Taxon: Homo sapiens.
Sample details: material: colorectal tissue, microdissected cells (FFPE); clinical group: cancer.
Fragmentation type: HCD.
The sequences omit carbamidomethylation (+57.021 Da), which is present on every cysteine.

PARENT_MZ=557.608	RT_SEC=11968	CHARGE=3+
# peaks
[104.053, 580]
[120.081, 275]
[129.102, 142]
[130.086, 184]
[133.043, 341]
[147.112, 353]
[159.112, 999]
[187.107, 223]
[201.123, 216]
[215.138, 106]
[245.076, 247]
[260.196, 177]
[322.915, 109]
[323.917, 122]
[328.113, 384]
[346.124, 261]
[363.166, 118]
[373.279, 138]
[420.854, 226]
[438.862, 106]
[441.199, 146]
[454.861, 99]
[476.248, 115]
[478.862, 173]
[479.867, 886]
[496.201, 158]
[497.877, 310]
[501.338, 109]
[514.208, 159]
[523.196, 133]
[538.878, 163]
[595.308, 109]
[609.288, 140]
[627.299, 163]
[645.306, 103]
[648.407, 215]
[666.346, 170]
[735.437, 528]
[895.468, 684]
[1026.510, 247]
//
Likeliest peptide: SVDETLMCSFQILK (confidence 99%)
Modifications: only the fixed ones
Elemental formula: C72H119N17O24S2
Matched intensity: 69%
Cleavages seen: 9 of 13
Order not shown by the fragments: S1-V2, D3-L6
Annotation:
m/z 159.112: a2
m/z 895.468: y7
m/z 104.053: Imm-M
m/z 735.437: y6
m/z 328.113: internal DET-18
m/z 147.112: y1
m/z 133.043: Imm-C(cam)
m/z 120.081: Imm-F
m/z 346.124: internal DET
m/z 245.076: internal DE
m/z 1026.510: y8
m/z 187.107: b2
m/z 648.407: y5
m/z 130.086: y1-17
m/z 260.196: y2
m/z 627.299: b6-18
m/z 514.208: b5-18
m/z 129.102: y1-18
m/z 373.279: y3
m/z 523.196: internal CSFQ
m/z 363.166: internal SFQ
m/z 476.248: internal SFQI
m/z 501.338: y4
m/z 215.138: internal TL
m/z 645.306: b6